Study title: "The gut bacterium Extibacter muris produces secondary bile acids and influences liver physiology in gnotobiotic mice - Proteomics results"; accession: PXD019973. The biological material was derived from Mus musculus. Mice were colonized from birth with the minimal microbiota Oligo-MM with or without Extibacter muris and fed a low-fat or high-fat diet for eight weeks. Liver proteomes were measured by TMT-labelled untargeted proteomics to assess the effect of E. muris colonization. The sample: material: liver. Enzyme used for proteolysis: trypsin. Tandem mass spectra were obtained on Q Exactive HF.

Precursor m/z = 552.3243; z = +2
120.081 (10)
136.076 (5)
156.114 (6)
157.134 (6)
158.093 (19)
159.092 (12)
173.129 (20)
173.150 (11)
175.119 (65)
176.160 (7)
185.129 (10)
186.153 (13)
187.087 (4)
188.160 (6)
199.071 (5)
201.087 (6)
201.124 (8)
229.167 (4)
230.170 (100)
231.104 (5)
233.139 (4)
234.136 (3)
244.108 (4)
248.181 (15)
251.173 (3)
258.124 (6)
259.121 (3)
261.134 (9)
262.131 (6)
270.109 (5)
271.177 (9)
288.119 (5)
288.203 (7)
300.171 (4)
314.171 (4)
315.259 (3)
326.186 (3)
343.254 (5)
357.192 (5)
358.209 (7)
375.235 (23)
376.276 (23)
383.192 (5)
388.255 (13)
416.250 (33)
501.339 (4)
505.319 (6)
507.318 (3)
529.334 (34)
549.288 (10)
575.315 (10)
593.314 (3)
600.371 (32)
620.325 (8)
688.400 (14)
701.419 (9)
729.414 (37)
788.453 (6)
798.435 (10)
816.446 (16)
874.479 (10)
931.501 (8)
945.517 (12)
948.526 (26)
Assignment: [+229.1629]-WLAESIR - very high
Formula: C48[13C]4H83N12[15N]O13; Calculated mass: 1102.6338 Da; Backbone bonds with an ion: 6 of 6; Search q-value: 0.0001; Protein: Thiosulfate sulfurtransferase (Tst, P52196); Order not shown by the fragments: none
Peak annotations: 175.119 [y1] | 288.203 [y2] | 375.235 [y3] | 575.315 [y5] | 688.400 [y6] | 416.250 [b1] | 529.334 [b2] | 600.371 [b3] | 729.414 [b4] | 816.446 [b5] | 158.093 [y1-NH3] | 271.177 [y2-NH3] | 358.209 [y3-NH3] | 798.435 [b5-H2O] | 388.255 [a1] | 501.339 [a2] | 701.419 [a4] | 788.453 [a5] | 157.134 [int(LA-CO)] | 173.129 [int(SI-CO)] | 185.129 [int(LA)] | 201.087 [int(AE)] | 201.124 [int(SI)] | 270.109 [int(AES-H2O)] | 288.119 [int(AES)] | 314.171 [int(LAE)] | 159.092 [Imm-W] | 230.170 [tag ion]